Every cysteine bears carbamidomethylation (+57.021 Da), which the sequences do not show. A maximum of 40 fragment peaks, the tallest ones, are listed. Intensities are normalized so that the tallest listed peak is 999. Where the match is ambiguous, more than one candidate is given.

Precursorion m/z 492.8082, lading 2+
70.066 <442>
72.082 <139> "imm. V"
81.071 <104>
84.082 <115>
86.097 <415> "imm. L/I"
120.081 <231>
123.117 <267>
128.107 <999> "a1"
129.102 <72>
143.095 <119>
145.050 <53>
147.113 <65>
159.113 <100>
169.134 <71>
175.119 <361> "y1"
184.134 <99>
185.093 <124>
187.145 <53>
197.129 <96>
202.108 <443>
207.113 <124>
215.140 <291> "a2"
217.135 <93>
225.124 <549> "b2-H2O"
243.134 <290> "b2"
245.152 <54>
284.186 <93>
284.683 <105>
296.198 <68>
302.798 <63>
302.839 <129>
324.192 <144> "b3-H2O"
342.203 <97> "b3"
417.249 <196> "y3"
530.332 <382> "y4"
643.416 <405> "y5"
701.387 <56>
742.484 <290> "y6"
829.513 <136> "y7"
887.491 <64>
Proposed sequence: (ac)-LSVLLLER (0.85); or anything else (0.15)
Modifications: acetylation on the N-terminus | Formula: C45H81N11O13 | Mass error: +0.3 ppm | Explained intensity: 59% | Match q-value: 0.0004 | Precursor neutral mass: 983.602 Da | Stretches of unproven order: L6-E7

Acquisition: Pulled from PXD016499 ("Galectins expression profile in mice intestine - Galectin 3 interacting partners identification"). Organism: Mus musculus. Sample details: strain: C57BL/6; material: jejunum enterocytes. Digestion: trypsin. Peptide fragmentation: HCD.